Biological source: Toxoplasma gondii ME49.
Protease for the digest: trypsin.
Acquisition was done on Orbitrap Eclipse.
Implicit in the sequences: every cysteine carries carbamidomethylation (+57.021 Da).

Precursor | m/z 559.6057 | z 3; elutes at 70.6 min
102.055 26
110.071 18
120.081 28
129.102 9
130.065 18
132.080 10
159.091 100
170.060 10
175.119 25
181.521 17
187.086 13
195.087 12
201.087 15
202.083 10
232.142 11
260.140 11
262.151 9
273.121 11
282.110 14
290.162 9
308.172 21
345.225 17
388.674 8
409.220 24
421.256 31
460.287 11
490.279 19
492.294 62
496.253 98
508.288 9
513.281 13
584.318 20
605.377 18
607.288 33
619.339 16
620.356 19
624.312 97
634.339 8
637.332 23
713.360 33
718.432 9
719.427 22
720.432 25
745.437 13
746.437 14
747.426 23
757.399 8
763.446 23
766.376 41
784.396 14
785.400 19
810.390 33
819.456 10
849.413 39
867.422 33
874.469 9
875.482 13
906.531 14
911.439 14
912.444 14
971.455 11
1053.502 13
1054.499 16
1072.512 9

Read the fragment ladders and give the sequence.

Neutral mass 1675.795 Da (precursor m/z 559.6057, 3+).

y-ion ladder, read starting at the C-terminus, from H2O plus a proton (19.018):
y1 175.119: +156.101 = R
y2 262.151: +87.032 = S
y3 409.220: +147.069 = F
y4 496.253: +87.033 = S
y5 624.312: +128.059 = Q
y6 810.390: +186.078 = W
y7 911.439: +101.049 = T
Beyond the last y ion, up to the whole peptide (MH+): 765.36 = a gap (residues unknown)

The b ladder begins at 1.007 (a proton) and is read from the N-terminus:
b2 195.087: +194.080 = a gap that fits G + H (order open)
b3 308.172: +113.085 = L/I
b4 421.256: +113.084 = L/I
b5 508.288: +87.032 = S
b6 637.332: +129.044 = E
b7 766.376: +129.044 = E
b8 867.422: +101.046 = T
b9 1053.502: +186.080 = W

These singly charged ions give only part of the sequence: <194.080>LLSEETWQSFSR. L stands for leucine or isoleucine, which have the same mass.

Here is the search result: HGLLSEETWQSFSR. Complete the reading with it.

HG weighs 194.080, for the gap of 194.080.
Whole peptide: calculated 1675.795 Da, measured 1675.795.

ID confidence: confident
Fragment assignments: 159.091 (imm. W), 496.253 (y4), 624.312 (y5), 766.376 (b7), 849.413 (b8-H2O), 607.288 (y5-NH3), 810.390 (y6), 867.422 (b8), 421.256 (b4), 120.081 (imm. F), 102.055 (imm. E), 175.119 (y1), 409.220 (y3), 637.332 (b6), 308.172 (b3), 490.279 (b5-H2O), 110.071 (imm. H), 1054.499 (b9 13C), 912.444 (y7 13C), 911.439 (y7), 1053.502 (b9), 195.087 (b2), 508.288 (b5), 262.151 (y2), 290.162 (b3-H2O)
Apparently also in the isolation window: DRLQAEAEGTIFLGR [z=3] - 232.142 (y2), 345.225 (y3), 492.294 (y4), 513.281 (b4), 584.318 (b5), 605.377 (y5), 713.360 (b6), 763.446 (y7), 784.396 (b7)